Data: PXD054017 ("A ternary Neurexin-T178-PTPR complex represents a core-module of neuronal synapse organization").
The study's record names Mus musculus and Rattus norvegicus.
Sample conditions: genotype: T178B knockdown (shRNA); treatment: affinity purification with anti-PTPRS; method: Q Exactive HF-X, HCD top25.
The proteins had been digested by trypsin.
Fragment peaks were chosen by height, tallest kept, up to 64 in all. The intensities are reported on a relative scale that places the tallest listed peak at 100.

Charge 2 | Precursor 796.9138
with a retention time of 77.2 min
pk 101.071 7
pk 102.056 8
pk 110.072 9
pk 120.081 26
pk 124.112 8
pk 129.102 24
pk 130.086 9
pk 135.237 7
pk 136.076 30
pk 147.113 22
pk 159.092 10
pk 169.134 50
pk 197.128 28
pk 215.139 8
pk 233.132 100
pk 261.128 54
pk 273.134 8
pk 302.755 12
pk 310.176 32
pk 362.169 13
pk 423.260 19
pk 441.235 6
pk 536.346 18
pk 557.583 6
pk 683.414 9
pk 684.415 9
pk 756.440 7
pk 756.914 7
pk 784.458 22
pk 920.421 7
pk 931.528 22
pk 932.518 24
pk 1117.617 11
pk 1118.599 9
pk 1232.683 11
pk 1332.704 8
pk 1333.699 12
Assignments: y1 (147.113), y2 (310.176), y3 (423.260), y4 (536.346), y5 (683.414), y6 (784.458), y7 (931.528), y8 (1117.617), y10 (1332.704), b2 (261.128), b3 (362.169), y1-18 (129.102), y1-17 (130.086), b2-64 (197.128), a2 (233.132), int(LT) (215.139), F immonium (120.081), Y immonium (136.076), W immonium (159.092), y10 isotope (1333.699)
Best candidate: M(+15.99)LTNWFTFLLYK
Estimated confidence: almost certain, 99%
Modified residues: oxidation on M1; Elemental formula: C79H113N15O18S; Precursor error: +1.4 ppm; Explained intensity: 71%; Cleavages seen: 10 of 11; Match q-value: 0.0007